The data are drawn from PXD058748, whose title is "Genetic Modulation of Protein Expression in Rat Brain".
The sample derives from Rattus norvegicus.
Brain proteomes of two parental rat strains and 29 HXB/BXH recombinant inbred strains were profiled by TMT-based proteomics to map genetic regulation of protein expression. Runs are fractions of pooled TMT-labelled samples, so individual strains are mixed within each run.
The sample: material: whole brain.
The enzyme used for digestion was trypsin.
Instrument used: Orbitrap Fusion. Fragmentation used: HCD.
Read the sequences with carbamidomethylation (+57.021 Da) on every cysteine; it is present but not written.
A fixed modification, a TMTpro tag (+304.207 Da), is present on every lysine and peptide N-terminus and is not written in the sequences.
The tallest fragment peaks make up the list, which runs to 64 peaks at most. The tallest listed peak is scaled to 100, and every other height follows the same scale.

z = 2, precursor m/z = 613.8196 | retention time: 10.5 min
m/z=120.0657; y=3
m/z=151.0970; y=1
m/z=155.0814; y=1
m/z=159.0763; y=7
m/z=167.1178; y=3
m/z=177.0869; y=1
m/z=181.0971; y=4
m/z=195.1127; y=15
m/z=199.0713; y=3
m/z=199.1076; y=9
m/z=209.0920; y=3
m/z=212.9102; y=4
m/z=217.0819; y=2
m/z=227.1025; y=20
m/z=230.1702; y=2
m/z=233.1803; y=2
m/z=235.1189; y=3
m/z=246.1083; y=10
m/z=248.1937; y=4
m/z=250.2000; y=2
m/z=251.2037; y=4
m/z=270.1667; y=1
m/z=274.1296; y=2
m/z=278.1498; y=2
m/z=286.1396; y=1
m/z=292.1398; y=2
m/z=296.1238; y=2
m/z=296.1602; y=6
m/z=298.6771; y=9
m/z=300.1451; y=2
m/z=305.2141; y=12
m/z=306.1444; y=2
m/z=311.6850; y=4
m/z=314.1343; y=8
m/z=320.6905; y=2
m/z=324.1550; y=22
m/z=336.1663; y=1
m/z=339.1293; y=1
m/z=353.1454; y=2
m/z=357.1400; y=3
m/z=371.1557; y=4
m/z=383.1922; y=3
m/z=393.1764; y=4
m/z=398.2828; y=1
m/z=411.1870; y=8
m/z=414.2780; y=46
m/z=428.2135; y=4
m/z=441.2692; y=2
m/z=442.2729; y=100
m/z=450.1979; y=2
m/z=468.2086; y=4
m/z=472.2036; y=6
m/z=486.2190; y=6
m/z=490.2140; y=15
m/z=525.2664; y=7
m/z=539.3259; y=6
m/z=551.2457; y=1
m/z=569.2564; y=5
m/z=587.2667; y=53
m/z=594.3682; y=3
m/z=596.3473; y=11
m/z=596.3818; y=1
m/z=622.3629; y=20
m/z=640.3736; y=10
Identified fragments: 120.0657 y1; 159.0763 y2-H2O; 167.1178 internal PP-CO; 177.0869 y2; 181.0971 internal PT-H2O; 195.1127 internal PP; 199.0713 internal ES-H2O; 199.1076 internal PT; 209.0920 internal PE-H2O; 217.0819 internal ES; 227.1025 internal PE; 246.1083 y3-H2O; 278.1498 internal PTP-H2O; 296.1238 internal PES-H2O; 296.1602 internal PTP; 305.2141 intact tag; 306.1444 internal PPE-H2O; 314.1343 internal PES; 324.1550 internal PPE; 371.1557 internal PESG; 411.1870 internal PPES; 414.2780 a1; 442.2729 b1; 468.2086 internal PPESG; 472.2036 y5-H2O; 490.2140 y5; 539.3259 b2; 569.2564 y6-H2O; 587.2667 y6; 622.3629 b3-H2O; 640.3736 b3
ID: HPTPPESGT (0.99)
PTMs: only the fixed ones | Formula: C47[13C]7H84N12[15N]2O18 | Precursor error: -1.4 ppm | Explained intensity: 80% | Protein: Protein phosphatase 1 regulatory subunit 1B (Ppp1r1b, Q6J4I0) | Residues: 197-205 | Species: Rattus norvegicus